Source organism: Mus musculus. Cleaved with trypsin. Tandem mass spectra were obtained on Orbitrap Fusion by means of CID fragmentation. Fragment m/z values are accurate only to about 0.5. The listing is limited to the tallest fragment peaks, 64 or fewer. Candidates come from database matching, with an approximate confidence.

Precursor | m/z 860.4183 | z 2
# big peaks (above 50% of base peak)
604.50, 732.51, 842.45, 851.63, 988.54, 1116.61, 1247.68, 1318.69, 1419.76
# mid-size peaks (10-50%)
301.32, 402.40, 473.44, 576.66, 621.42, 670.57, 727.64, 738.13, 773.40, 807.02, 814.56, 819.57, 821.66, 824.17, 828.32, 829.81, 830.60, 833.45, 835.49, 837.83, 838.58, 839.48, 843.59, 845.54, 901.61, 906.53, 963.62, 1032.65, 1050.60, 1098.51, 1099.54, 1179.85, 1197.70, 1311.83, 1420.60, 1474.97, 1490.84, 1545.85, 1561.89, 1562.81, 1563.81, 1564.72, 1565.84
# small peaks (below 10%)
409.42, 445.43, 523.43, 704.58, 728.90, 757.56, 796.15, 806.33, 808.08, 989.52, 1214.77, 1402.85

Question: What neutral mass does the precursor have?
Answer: The value is 1718.822 Da, the product of (m/z − 1.00728) and 2.

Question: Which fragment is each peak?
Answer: b1 301.32, b2 402.40, y3 409.42, a3 445.43, b3 473.44, y4 523.43, b4 604.50, y5 670.57, a5 704.58, b5 732.51, y6 757.56, y7 814.56, b6 819.57, precursor-18^2 851.63, y8 901.61, b7 906.53, b8 963.62, y9 988.54, y9 isotope 989.52, b9-18 1032.65, b9 1050.60, y10 1116.61, b10 1197.70, y11 1247.68, b11 1311.83, y12 1318.69, y13 1419.76, y13 isotope 1420.60, b13 1545.85

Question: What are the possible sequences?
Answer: {"[+229.1629]-ATAMQSSGSFNYAR": "high"}

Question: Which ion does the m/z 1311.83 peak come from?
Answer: It is b11 at m/z 1311.83: the first 11 residues (ATAMQSSGSFN), charge 1+.

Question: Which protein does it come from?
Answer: Palladin (Palld, Q9ET54), residues 736 to 749.

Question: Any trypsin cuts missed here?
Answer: None were missed.